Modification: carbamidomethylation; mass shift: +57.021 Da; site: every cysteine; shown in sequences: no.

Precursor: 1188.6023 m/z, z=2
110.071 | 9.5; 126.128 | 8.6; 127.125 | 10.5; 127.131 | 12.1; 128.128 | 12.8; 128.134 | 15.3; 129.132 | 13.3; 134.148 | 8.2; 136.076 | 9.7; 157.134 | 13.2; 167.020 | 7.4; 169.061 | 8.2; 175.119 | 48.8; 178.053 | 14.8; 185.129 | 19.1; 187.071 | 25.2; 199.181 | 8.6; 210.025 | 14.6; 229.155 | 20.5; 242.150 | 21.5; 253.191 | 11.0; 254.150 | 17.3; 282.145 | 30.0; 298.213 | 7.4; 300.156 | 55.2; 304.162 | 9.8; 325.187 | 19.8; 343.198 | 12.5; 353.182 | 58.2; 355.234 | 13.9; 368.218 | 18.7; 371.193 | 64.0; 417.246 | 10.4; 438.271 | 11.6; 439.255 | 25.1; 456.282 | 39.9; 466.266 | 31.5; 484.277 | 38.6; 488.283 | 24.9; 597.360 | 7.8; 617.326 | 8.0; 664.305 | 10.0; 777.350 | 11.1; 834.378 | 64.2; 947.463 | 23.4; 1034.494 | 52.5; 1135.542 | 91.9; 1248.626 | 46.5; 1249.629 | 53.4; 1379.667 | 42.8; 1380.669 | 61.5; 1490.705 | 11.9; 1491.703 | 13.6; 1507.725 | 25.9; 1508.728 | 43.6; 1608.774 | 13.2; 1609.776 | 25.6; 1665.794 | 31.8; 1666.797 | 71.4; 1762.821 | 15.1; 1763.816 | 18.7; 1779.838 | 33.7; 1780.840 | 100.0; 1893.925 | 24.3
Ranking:
* EGLALINGTQMITSLGCEALER (99%)
Formula: C99H170N28O35S2; Monoisotopic mass: 2375.1825 Da; Error: +3.2 ppm; Cleavages seen: 20 of 21; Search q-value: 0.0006; Organism: Mus musculus; Observed mass: 2375.190 Da; Stretches of unproven order: E1-G2
Labelled peaks:
m/z 175.119: y(1)
m/z 304.162: y(2)
m/z 417.246: y(3)
m/z 488.283: y(4)
m/z 617.326: y(5)
m/z 777.350: y(6)
m/z 834.378: y(7)
m/z 947.463: y(8)
m/z 1034.494: y(9)
m/z 1135.542: y(10)
m/z 1248.626: y(11)
m/z 1379.667: y(12)
m/z 1507.725: y(13)
m/z 1608.774: y(14)
m/z 1665.794: y(15)
m/z 1779.838: y(16)
m/z 187.071: b(2)
m/z 300.156: b(3)
m/z 371.193: b(4)
m/z 484.277: b(5)
m/z 597.360: b(6)
m/z 1490.705: y(13)-NH3
m/z 1762.821: y(16)-NH3
m/z 169.061: b(2)-H2O
m/z 282.145: b(3)-H2O
m/z 353.182: b(4)-H2O
m/z 466.266: b(5)-H2O
m/z 343.198: a(4)
m/z 456.282: a(5)
m/z 157.134: int. LA-CO
m/z 185.129: int. LA
m/z 242.150: int. GLA
m/z 298.213: int. LAL
m/z 355.234: int. GLAL
m/z 1249.629: y(11) isotope
m/z 1380.669: y(12) isotope
m/z 1491.703: y(13)-NH3 isotope
m/z 1508.728: y(13) isotope
m/z 1609.776: y(14) isotope
m/z 1763.816: y(16)-NH3 isotope

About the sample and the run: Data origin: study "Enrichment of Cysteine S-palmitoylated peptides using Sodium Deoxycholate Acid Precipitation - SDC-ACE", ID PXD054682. Organisms in this study: Acyrthosiphon pisum and Mus musculus. Experimental condition: material: tissue membrane protein fraction (pooled TMT mix of six tissues); tmt channels: kidney, heart, brain, liver, brown adipose tissue, white adipose tissue (2 replicates each), tissue mixture; extract: SDC-ACE enriched de-palmitoylated peptides; method: TMTpro labelling, high pH RP fractionation, Orbitrap Exploris 480, HCD; fraction: high pH fraction 01. Proteins were subjected to digestion with trypsin. Ion dissociation was performed by HCD.